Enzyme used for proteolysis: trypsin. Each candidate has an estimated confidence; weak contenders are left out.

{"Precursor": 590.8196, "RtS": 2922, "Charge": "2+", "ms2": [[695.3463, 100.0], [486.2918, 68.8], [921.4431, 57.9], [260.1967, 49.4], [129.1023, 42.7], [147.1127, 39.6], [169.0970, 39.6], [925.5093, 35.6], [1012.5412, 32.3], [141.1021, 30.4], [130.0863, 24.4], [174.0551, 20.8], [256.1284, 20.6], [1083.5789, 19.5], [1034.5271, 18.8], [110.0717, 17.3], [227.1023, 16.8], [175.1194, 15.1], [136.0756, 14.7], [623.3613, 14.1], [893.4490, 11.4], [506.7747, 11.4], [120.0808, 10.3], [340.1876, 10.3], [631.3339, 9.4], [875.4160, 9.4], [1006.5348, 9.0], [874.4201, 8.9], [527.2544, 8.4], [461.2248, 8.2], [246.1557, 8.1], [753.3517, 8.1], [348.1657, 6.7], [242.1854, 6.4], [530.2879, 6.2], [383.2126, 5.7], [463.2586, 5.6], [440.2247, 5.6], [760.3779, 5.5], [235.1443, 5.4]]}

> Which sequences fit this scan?
PASPARDPELK
Assignment confidence: firm

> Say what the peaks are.
147.11 (y1), 260.20 (y2), 486.29 (y4), 925.51 (y8), 463.26 (y8(2+)), 1012.54 (y9), 506.77 (y9(2+)), 1083.58 (y10), 169.10 (b2), 256.13 (b3), 695.35 (b7), 921.44 (b9), 461.22 (b9(2+)), 1034.53 (b10), 129.10 (y1-18), 130.09 (y1-17), 242.19 (y2-18), 141.10 (a2), 893.45 (a9), 1006.53 (a10), 227.10 (int(PE)), 340.19 (int(PEL)), 440.22 (int(PARD))

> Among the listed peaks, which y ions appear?
y1, y2, y4, y8, y9 and y10.

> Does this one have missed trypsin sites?
1; cleavage was missed after R6.